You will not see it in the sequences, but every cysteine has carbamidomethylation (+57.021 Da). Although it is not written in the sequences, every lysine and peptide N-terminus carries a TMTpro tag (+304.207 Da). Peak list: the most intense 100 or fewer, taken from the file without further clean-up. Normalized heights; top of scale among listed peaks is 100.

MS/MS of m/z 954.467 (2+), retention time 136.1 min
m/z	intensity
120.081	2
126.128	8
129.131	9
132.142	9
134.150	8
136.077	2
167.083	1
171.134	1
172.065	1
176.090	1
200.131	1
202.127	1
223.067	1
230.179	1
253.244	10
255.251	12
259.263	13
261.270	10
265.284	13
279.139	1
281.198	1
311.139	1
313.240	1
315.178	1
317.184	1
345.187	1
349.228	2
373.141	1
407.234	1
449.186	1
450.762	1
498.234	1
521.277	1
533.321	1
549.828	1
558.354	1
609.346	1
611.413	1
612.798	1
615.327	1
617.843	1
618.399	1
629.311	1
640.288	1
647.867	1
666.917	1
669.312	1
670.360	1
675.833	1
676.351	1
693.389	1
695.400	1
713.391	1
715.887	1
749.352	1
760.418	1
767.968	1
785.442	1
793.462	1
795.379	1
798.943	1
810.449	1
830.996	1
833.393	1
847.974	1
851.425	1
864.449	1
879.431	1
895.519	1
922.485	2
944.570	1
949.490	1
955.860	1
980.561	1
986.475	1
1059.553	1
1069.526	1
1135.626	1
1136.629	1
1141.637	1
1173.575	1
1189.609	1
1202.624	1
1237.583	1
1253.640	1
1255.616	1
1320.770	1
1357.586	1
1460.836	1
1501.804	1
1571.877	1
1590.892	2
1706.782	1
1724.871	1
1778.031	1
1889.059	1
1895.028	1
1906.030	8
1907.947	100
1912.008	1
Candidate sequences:
1) LDGCTAFALMYEGR - 60%
2) other - 40%
Precursor neutral mass: 1906.919 Da
Peak assignments: 120.081 imm F, 126.128 reporter, 129.131 reporter, 132.142 reporter, 134.150 reporter, 136.077 imm Y, 533.321 b2, 851.425 b5, 986.475 y8, 1069.526 b7, 1253.640 b9, 1357.586 y12-H2O

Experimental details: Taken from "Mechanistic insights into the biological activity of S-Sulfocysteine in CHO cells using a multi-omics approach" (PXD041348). The specimen is from Cricetulus griseus. The sample: run type: fraction series; strain: CHO-K1 GS; material: cells; extract: tryptic peptides, high pH reversed-phase fraction; fraction: fraction 3. Protein cleavage by trypsin. Acquisition was done on timsTOF Pro.